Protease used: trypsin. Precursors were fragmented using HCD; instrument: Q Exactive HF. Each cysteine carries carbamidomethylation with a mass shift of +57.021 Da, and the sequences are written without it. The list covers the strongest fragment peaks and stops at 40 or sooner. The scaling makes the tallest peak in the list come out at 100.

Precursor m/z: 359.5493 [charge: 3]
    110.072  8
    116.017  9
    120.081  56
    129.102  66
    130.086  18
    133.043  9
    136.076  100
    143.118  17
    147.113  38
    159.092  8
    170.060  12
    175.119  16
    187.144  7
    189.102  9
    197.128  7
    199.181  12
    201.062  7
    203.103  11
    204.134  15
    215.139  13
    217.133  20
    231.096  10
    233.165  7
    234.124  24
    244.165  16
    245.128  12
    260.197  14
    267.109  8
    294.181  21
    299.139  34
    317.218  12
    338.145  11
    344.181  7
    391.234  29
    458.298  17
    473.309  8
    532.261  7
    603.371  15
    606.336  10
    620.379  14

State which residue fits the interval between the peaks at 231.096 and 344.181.
Gap of 113.085 observed, consistent with residue mass 113.084 for leucine or isoleucine (L/I).

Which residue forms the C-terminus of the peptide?
K, that is, lysine.

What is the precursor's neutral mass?
In daltons, 1075.626, from (m/z − 1.00728) × 3.

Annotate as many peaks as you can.
129.10 y1-H2O | 120.08 imm. F | 147.11 y1 | 130.09 y1-NH3 | 244.17 y2 | 620.38 y5 | 203.10 a2 | 231.10 b2 | 473.31 y4 | 344.18 b3

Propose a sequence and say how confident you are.
1) TEILFTKPK	confident, 98%

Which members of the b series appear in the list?
b2 and b3.